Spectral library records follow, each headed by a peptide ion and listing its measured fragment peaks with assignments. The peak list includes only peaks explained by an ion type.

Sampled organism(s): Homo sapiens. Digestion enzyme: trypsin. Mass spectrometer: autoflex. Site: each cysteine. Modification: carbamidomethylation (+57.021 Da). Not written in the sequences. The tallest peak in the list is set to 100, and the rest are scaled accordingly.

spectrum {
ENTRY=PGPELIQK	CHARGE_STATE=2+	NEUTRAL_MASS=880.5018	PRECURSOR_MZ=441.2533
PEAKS
• 784.45,100 y7
• 767.42,24 y7-NH3
• 766.44,10 y7-H2O
• 727.43,65 y6
• 630.37,18 y5
• 607.34,21 b6
• 501.34,12 y4
• 494.26,55 b5
• 397.21,34 int GPEL
• 388.25,28 y3
• 364.22,27 y6^2
• 284.12,9 int GPE
}
Confidence: 0.99

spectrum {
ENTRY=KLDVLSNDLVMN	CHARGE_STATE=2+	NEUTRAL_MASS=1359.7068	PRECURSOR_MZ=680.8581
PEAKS
• 1228.65,10 b11
• 1097.62,100 b10
• 1080.59,4 b10-NH3
• 1079.62,8 b10-H2O
• 998.55,65 b9
• 981.53,7 b9-NH3
• 980.53,6 b9-H2O
• 970.55,15 a9
• 885.46,72 b8
• 770.44,9 b7
• 753.40,6 b7-NH3
• 656.40,11 b6
• 569.36,21 b5
• 541.37,10 a5
• 456.28,15 b4
• 430.19,7 int LSND
• 428.29,3 a4
• 363.17,7 y3
• 357.21,7 b3
• 339.20,5 b3-H2O
• 264.10,27 y2
• 247.08,5 y2-NH3
}
Confidence: 0.99

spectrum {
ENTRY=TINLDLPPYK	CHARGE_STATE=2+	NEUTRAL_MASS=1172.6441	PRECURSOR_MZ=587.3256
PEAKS
• 959.52,96 y8
• 845.47,30 y7
• 732.39,40 y6
• 617.36,13 y5
• 504.28,100 y4
• 407.22,23 y3
• 343.16,8 int NLD
• 329.18,12 b3
}
Confidence: 0.99